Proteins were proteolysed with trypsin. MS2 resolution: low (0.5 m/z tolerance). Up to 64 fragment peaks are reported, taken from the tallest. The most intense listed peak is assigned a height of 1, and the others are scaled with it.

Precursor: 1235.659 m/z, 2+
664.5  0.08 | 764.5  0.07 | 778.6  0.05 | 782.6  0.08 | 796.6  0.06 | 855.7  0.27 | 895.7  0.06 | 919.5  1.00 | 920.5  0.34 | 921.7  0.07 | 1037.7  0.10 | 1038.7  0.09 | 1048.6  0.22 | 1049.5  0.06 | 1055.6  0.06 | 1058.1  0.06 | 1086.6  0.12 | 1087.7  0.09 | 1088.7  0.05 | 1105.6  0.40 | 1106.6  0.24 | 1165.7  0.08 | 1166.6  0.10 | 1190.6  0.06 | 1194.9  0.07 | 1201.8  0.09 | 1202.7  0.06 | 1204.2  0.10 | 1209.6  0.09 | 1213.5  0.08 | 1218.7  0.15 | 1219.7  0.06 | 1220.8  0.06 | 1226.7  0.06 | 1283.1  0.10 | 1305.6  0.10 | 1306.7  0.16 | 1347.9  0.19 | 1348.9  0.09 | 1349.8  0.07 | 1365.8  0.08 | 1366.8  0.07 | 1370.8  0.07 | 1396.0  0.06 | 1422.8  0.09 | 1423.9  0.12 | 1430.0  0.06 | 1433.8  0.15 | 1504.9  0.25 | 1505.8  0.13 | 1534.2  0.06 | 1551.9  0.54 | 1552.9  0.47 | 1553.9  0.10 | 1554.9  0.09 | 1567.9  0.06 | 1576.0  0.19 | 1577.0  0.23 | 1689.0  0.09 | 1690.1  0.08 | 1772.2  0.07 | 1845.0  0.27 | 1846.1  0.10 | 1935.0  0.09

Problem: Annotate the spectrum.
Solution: 664.5 is y5+, 919.5 is y8+, 1048.6 is y9+, 1105.6 is y10+, 1218.7 is y11+, 1305.6 is y12+, 1433.8 is y13+, 1504.9 is y14+, 1576.0 is y15+, 1845.0 is y18+, 782.6 is b9+, 895.7 is b10+, 1037.7 is b12+, 1165.7 is b13+, 1365.8 is b15+, 1422.8 is b16+, 1551.9 is b17+, 1935.0 is b21+, 1201.8 is y11-NH3+, 764.5 is b9-H2O+, 1347.9 is b15-H2O+, 1689.0 is y16+ or b19-NH3+, 1226.7 is p-H2O++, 920.5 is y8+ 13C, 1049.5 is y9+ 13C, 1106.6 is y10+ 13C, 1202.7 is y11-NH3+ 13C, 1219.7 is y11+ 13C, 1366.8 is b15+ 13C, 1505.8 is y14+ 13C, 1552.9 is b17+ 13C, 1577.0 is y15+ 13C, 1846.1 is y18+ 13C

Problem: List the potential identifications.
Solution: {"IGVGEAVGVIAAQSIGEPGTQLTM[+15.9949]R": 0.90}

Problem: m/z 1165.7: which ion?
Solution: For m/z 1165.7, the assignment is b13+: the first 13 residues (IGVGEAVGVIAAQ), charge 1+.

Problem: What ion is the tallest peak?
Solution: m/z 919.5 is assigned as y8+, that is, the last 8 residues (PGTQLTMR), charge 1+.

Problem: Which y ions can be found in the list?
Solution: y5, y8, y9, y10, y11, y12, y13, y14, y15 and y18.